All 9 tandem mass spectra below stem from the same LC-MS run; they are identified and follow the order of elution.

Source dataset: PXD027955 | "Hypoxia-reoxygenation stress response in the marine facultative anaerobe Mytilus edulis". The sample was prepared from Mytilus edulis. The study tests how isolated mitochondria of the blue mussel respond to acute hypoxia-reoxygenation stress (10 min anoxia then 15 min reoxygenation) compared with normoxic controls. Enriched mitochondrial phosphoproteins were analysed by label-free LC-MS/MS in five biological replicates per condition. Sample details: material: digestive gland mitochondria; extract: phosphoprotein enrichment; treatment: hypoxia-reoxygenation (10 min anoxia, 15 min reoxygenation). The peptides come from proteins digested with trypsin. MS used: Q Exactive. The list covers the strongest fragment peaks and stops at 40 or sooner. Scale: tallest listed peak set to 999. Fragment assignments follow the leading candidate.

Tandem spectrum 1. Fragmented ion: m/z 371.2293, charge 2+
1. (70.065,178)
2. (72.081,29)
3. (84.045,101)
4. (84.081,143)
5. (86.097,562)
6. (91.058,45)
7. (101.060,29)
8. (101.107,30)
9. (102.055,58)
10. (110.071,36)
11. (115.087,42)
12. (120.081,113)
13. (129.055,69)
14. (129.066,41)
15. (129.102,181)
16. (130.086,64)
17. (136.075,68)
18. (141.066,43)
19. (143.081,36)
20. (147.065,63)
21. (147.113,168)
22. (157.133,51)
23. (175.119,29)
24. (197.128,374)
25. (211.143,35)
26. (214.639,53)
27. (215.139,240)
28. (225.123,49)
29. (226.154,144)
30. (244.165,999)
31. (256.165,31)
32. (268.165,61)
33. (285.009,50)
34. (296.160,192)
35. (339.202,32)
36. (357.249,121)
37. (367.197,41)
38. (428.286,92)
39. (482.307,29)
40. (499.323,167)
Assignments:
70.065	P immonium
84.045	E-H2O immonium
84.081	K-NH3 immonium
86.097	L/I immonium
101.107	K immonium
102.055	a1
115.087	int AA-CO
129.102	y1-H2O
130.086	y1-NH3
143.081	int AA
147.113	y1
211.143	int IP
215.139	a2
225.123	b2-H2O
226.154	y2-H2O
244.165	y2
256.165	int LAA
296.160	b3-H2O
357.249	y3
367.197	b4-H2O
428.286	y4
499.323	y5
Leading candidate: ELAAIPK
Confidence: 0.99
Mods: none
Intensity explained: 75%
Bond coverage: 5 of 6
Species: Mytilus edulis
Stretches of unproven order: E1-L2

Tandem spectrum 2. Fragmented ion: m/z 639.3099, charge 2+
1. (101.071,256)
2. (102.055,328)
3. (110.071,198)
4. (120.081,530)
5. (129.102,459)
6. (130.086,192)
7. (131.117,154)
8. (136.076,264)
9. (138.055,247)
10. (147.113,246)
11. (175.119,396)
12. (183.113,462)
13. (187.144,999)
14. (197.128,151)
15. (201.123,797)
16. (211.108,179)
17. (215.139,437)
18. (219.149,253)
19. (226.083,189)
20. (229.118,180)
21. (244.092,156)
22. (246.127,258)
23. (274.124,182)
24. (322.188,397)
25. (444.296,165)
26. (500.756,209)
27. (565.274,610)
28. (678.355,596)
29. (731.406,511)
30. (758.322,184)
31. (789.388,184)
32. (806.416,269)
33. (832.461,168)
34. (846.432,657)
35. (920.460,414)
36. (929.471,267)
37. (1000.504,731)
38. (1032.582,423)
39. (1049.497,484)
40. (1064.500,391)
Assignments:
101.071	Q immonium
102.055	a1
120.081	F immonium
175.119	y1
201.123	a2
211.108	b2-H2O
229.118	b2
322.188	y2
565.274	y4
678.355	y5
789.388	y6-NH3
806.416	y6
920.460	y7
1049.497	y8
Leading candidate: EVENQINEFR
Confidence: 0.99
Mods: none
Intensity explained: 40%
Bond coverage: 7 of 9
Species: Mytilus edulis
Stretches of unproven order: E1-V2, N7-E8

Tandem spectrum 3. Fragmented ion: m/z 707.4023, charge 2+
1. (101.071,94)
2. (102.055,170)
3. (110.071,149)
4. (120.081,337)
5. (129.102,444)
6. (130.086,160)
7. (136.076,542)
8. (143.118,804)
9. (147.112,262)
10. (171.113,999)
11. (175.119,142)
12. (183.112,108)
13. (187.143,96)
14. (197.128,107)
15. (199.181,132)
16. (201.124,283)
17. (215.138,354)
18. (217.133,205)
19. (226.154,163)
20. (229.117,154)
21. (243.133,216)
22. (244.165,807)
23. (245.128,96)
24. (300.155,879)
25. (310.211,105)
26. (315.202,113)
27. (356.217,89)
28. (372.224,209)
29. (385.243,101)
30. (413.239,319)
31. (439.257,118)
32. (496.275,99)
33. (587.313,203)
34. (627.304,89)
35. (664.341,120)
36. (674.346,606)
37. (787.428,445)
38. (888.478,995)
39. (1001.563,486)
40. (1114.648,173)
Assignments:
101.071	Q immonium
102.055	E immonium
129.102	y1-H2O
130.086	y1-NH3
143.118	a2
147.112	y1
171.113	b2
183.112	int LS-H2O
187.143	int LT-CO
197.128	int LT-H2O
201.124	int LS
215.138	int LT
226.154	y2-H2O
229.117	int VE
243.133	int EL
244.165	y2
300.155	b3
315.202	y3
356.217	int ELL
372.224	y4
385.243	a4
413.239	b4
587.313	y6
674.346	y7
787.428	y8
888.478	y9
1001.563	y10
1114.648	y11
Leading candidate: AVELLTLSSQGAPK
Confidence: 0.99
Mods: none
Intensity explained: 82%
Bond coverage: 11 of 13
Species: Mytilus edulis
Stretches of unproven order: A1-V2, S9-Q10

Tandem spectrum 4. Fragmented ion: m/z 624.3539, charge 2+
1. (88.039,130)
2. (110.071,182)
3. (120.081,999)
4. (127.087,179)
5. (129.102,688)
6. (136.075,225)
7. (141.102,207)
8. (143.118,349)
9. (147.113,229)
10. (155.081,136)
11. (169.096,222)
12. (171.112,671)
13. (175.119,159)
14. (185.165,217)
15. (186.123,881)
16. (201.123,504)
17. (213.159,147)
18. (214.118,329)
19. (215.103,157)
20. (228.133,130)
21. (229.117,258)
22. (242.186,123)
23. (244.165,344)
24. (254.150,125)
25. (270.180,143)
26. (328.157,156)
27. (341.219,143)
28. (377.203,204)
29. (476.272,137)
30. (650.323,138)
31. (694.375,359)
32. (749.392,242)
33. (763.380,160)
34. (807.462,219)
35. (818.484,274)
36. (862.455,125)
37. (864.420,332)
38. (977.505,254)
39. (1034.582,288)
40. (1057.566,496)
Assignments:
120.081	F immonium
129.102	y1-H2O
147.113	y1
186.123	a2
214.118	b2
328.157	b3
341.219	int NLI
377.203	y3
476.272	y4
694.375	y6
807.462	y7
1034.582	y9
Leading candidate: NVNLIFAVTEK
Confidence: 0.99
Mods: none
Intensity explained: 41%
Bond coverage: 7 of 10
Species: Mytilus edulis
Stretches of unproven order: N1-V2, F6-A7, T9-E10
Further peaks fit a co-eluting peptide: VAVLDVQAFER [z=2] - b2 171.112, y1 175.119, b3 270.180, y5 650.323, y6 749.392, y7 864.420, y8 977.505

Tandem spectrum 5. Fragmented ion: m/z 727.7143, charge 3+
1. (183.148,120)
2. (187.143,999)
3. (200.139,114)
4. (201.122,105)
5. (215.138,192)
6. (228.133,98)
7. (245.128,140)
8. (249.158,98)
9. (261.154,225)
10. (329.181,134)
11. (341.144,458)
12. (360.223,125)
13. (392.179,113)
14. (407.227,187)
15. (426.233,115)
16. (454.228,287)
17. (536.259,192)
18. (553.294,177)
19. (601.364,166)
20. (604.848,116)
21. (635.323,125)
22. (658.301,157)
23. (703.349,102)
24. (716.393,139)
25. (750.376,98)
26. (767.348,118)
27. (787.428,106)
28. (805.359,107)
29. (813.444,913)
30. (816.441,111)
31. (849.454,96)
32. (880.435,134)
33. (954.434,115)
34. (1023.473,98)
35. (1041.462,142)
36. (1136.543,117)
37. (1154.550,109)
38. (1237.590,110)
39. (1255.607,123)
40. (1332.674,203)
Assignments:
187.143	a2
200.139	int LN-CO
201.122	int SL
215.138	b2
228.133	int LN
261.154	y2
329.181	b3
341.144	int PDQ
360.223	y3
407.227	y7^2
454.228	int LPDQ
553.294	int PDQLV
601.364	y5
716.393	y6
813.444	y7
849.454	b8
1237.590	b12-H2O
1255.607	b12
1332.674	y12
Leading candidate: TLNLNGHVGFDSLPDQLVNK
Confidence: 0.99
Mods: none
Intensity explained: 66%
Bond coverage: 9 of 19
Species: Mytilus edulis
Stretches of unproven order: T1-L2, L4-V8, G9-S12, Q16-L17, N19-K20

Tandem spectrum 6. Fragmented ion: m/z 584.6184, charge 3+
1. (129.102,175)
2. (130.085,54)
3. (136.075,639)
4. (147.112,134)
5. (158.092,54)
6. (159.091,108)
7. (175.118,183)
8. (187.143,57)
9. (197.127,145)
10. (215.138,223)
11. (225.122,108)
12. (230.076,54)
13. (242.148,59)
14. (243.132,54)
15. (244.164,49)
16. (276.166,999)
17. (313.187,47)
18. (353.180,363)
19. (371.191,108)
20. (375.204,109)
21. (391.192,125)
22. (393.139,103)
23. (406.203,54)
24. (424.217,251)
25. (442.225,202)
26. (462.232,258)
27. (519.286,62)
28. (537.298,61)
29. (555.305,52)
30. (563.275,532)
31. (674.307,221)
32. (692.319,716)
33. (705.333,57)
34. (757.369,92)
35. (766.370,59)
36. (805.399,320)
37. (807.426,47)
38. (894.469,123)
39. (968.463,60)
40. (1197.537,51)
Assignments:
136.075	Y immonium
158.092	y1-NH3
175.118	y1
215.138	a2
225.122	b2-H2O
230.076	int ND
242.148	int LQ
243.132	b2
276.166	y2
313.187	int LQA
353.180	b3-H2O
371.191	b3
391.192	y3
393.139	int NDY
424.217	b4-H2O
442.225	b4
462.232	y4
537.298	b5-H2O
555.305	b5
563.275	y5
674.307	y6-H2O
692.319	y6
766.370	b7-H2O
805.399	y7
968.463	y8
1197.537	y10
Leading candidate: ELQAINDYLETADTR
Confidence: 0.99
Mods: none
Intensity explained: 82%
Bond coverage: 12 of 14
Species: Mytilus edulis
Stretches of unproven order: E1-L2, N6-D7

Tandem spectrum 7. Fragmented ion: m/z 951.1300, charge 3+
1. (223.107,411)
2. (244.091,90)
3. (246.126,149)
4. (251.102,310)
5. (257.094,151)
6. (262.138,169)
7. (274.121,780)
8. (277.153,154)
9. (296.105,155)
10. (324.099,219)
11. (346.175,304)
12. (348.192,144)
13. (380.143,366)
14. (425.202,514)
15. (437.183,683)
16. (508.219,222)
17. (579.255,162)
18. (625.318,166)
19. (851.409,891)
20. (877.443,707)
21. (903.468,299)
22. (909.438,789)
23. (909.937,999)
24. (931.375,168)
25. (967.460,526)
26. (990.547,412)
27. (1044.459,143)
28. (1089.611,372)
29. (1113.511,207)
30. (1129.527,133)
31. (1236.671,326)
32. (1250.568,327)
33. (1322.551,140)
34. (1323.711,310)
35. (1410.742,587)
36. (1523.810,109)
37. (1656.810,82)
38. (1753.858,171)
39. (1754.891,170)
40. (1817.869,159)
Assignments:
246.126	a2
262.138	y2
274.121	b2
348.192	int YLA
425.202	y3
437.183	b3
508.219	int C[Carbamidomethyl]YLA
625.318	y5
851.409	y7
877.443	y15-CH4SO^2
909.438	y15^2
909.937	y15^2+i
1113.511	y9
1250.568	y10
1656.810	y14-CH4SO
1817.869	y15
Leading candidate: IC[Carbamidomethyl]YLAAVQDPPM[Oxidation]LLHFDPETVYDK
Confidence: 0.90
Mods: carbamidomethylation on C2 and oxidation on M12
Intensity explained: 53%
Bond coverage: 9 of 23
Stretches of unproven order: I1-C2, L4-D9, P10-L14, F16-D17, P18-E19, T20-V21, D23-K24

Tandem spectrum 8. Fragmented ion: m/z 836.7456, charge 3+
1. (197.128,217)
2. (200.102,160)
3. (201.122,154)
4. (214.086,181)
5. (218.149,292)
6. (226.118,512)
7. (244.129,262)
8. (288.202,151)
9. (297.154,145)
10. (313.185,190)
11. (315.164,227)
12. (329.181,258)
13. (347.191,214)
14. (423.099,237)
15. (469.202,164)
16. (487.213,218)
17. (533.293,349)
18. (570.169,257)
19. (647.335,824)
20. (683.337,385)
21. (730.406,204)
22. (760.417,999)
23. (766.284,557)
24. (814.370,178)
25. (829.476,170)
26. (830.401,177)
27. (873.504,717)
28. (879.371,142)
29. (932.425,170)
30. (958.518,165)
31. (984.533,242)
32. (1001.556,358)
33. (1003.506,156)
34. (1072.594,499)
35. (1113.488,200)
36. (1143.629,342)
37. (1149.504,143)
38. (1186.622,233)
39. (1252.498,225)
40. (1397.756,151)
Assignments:
197.128	int PV
200.102	int AQ
201.122	y2-NH3
218.149	y2
226.118	b3-H2O
244.129	b3
297.154	b4-H2O
313.185	int AQL
315.164	b4
329.181	y3-H2O
347.191	y3
423.099	int M[Oxidation]C[Carbamidomethyl]D
469.202	b6-H2O
487.213	b6
533.293	y5
570.169	int FM[Oxidation]C[Carbamidomethyl]D
647.335	y6
683.337	b8
760.417	y7
766.284	int PVFM[Oxidation]C[Carbamidomethyl]D
830.401	b9
873.504	y8
984.533	y9-NH3
1001.556	y9
1072.594	y10
1143.629	y11
1252.498	b12
Leading candidate: GSVAGDPVFM[Oxidation]C[Carbamidomethyl]DLAAQLLNSVEAK
Confidence: 0.99
Mods: oxidation on M10 and carbamidomethylation on C11
Intensity explained: 80%
Bond coverage: 15 of 23
Stretches of unproven order: G1-V3, G5-D6, P7-V8, M10-D12, S20-V21, A23-K24

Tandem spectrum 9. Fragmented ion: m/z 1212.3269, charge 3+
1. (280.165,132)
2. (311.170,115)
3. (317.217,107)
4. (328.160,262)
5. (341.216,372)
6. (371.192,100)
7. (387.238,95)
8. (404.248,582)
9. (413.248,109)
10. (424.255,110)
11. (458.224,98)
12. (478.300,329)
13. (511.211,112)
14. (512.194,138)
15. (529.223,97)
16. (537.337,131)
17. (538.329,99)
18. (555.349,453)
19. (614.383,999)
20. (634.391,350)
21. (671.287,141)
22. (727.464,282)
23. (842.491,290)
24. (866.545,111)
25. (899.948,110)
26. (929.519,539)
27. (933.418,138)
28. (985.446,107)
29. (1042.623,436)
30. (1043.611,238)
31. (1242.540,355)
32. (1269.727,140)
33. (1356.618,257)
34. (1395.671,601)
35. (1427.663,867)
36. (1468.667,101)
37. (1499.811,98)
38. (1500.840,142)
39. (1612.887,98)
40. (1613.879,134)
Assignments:
317.217	y3
341.216	b3
371.192	int LQE
404.248	y4
458.224	int ITEN
537.337	b5-H2O
538.329	b5-NH3
555.349	b5
614.383	y6
634.391	b6-H2O
727.464	y7
842.491	y8
866.545	b8
929.519	y9
1042.623	y10
1269.727	y12
1499.811	y14
1612.887	y15
1613.879	y15+i
Leading candidate: LLNLTPTIGNC[Carbamidomethyl]DNLQELIITENLLSDLPISIGK
Confidence: 0.90
Mods: carbamidomethylation on C11
Intensity explained: 54%
Bond coverage: 13 of 32
Species: Mytilus edulis
Stretches of unproven order: L1-N3, L4-T5, P6-I8, G9-I18, T20-E21, N22-L23, P28-I29, I31-K33